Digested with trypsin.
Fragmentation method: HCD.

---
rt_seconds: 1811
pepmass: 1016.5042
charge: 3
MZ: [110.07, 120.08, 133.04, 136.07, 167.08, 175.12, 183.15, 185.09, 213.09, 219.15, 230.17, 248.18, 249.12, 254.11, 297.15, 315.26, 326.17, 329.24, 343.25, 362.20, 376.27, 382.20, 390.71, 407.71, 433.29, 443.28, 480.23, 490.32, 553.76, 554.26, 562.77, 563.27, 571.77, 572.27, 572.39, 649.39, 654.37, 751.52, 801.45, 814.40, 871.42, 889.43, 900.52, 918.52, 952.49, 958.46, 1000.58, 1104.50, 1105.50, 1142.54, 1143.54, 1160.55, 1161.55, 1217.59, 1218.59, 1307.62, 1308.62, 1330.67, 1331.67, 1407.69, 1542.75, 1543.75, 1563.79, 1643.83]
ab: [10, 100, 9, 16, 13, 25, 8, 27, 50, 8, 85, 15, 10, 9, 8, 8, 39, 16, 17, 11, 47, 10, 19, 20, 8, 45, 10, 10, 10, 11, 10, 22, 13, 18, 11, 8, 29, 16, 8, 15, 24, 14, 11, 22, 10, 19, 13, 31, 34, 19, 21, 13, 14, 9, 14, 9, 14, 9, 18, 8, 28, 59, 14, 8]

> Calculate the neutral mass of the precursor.
3046.491 Da, the result of (m/z minus 1.00728) times 3.

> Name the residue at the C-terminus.
Arginine (R).

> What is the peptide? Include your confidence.
(tmt)-VNPNC(cam)GSTTFVVPDLISEQQYFFR
Estimated confidence: almost certain, 99%

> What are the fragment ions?
175.12 (y1), 1104.50 (y8), 1217.59 (y9), 1330.67 (y10), 1542.75 (y12), 329.24 (b1), 443.28 (b2), 654.37 (b4), 814.40 (b5), 871.42 (b6), 958.46 (b7), 1160.55 (b9), 1307.62 (b10), 1142.54 (b9-18), 326.17 (int(PDL)), 120.08 (immonium F), 133.04 (immonium C(cam)), 136.07 (immonium Y), 230.17 (tag ion), 1105.50 (y8 isotope), 1143.54 (b9-18 isotope), 1161.55 (b9 isotope), 1308.62 (b10 isotope)

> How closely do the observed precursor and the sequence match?
Calculated m/z: 1016.5093; error: -5.0 ppm.

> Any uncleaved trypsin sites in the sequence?
None were missed.

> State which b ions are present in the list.
b1, b2, b4, b5, b6, b7, b9 and b10.

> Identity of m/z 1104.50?
m/z 1104.50 represents y8, namely the last 8 residues (SEQQYFFR), charge 1+.